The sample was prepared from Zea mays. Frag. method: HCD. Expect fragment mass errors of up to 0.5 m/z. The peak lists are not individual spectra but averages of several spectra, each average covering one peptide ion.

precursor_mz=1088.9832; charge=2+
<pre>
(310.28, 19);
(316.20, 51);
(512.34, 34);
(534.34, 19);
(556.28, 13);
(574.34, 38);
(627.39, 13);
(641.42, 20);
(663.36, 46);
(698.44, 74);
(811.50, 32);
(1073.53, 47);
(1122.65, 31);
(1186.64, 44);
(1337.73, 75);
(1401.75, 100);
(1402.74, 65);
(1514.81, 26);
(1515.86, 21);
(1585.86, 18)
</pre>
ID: EAFDEAISQLDM(ox)LGEDSYK
Estimated probability: 99%
Molecular formula: C93H141N21O37S
Monoisotopic mass: 2175.9518 Da
Order not shown by the fragments: E1-E5, S8-Q9, D11-M12, D16-S17, Y18-K19
Fragment annotation: 1401.75 y12 | 698.44 y6 | 1402.74 y12 M+1 | 1073.53 y9 | 663.36 b6 | 1186.64 y10 | 574.34 b5-H2O | 512.34 y4 | 811.50 y7 | 1514.81 y13 | 1515.86 y13 M+1 | 641.42 y5 | 310.28 y2 | 1585.86 y14